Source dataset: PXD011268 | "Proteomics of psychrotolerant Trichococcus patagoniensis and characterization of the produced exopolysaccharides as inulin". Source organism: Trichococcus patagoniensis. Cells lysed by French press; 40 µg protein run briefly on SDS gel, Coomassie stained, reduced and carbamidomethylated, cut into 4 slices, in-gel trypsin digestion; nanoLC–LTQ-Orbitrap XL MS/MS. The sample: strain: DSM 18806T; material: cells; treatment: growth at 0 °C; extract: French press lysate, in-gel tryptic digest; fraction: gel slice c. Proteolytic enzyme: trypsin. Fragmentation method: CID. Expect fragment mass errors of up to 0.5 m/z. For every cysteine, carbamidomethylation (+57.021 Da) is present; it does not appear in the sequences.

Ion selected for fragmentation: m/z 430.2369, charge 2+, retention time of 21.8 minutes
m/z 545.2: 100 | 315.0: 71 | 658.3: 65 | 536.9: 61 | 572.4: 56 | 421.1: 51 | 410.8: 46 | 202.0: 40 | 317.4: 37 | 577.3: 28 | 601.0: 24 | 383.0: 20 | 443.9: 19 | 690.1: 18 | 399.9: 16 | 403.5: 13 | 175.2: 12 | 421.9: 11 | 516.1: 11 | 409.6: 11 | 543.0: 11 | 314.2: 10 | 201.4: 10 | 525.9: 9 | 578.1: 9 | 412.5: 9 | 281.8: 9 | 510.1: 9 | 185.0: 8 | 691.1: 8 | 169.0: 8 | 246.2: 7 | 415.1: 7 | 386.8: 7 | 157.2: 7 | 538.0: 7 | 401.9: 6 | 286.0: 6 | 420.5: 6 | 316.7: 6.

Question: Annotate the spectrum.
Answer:
ion	m/z
y1+	175.2
y2+	246.2
y3+	317.4
y5+	545.2
y6+	658.3
y7++	386.8
b2+	202.0
b3+	315.0
y1-H2O+	157.2
y4-NH3+	415.1
b2-NH3+	185.0
p-H2O++	421.1

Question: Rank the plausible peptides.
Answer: SNLLDAAR (prob. 98%)

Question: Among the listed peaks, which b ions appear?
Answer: b2 and b3.

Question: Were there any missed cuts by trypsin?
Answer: Missed cleavages: none.

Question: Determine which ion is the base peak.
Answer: m/z 545.2 is y5+: the last 5 residues (LDAAR), charge 1+.